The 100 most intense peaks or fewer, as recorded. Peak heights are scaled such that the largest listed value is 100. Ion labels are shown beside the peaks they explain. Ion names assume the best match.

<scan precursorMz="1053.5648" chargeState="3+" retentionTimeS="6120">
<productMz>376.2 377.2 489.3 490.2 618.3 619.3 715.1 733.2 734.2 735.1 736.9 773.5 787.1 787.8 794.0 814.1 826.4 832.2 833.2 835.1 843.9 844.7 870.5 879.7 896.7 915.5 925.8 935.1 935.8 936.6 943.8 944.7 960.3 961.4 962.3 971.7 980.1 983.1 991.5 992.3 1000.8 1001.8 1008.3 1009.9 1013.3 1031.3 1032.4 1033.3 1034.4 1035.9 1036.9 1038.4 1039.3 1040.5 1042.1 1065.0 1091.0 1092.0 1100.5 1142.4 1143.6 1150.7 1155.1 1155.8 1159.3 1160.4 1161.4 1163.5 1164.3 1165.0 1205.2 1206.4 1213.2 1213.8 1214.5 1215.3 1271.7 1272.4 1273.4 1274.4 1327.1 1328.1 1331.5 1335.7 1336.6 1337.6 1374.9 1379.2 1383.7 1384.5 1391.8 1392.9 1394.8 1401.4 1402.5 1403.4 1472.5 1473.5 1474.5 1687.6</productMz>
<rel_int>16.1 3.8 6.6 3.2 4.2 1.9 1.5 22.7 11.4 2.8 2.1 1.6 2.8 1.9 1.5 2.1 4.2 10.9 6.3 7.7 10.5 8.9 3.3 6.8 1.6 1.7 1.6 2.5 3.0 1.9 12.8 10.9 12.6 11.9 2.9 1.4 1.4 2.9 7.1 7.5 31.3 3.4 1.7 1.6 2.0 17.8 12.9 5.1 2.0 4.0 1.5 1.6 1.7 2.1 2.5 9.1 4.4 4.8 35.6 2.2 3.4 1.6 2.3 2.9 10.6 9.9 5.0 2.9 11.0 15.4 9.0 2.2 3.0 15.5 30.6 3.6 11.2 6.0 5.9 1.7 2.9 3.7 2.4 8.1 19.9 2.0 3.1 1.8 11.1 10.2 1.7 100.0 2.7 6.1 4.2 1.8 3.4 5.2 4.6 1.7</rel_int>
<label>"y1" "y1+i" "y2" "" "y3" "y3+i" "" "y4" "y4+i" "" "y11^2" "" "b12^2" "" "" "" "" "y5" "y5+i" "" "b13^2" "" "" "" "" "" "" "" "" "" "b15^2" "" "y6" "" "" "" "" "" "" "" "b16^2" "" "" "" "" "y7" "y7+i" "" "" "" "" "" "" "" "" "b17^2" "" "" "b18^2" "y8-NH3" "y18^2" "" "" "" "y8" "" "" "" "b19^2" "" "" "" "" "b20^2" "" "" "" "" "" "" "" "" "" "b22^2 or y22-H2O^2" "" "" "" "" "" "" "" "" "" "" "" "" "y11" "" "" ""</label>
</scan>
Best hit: K[TMT6plex]LDGETTDLQDQIAELQAQVDELK[TMT6plex]
Probability correct: 80%
Also possible: [TMT6plex]-KLDGETTDLQDQIAELQAQVDELK[TMT6plex] 15%
The site of the modification is ambiguous.
Source protein: Myosin-10 (Myh10, Q61879) | Precursor neutral mass: 3157.673 Da

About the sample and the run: The analysed material came from Mus musculus. Digestion was done with trypsin. Fragmentation: CID. Fragments were measured at unit resolution, so match them within 0.5 m/z.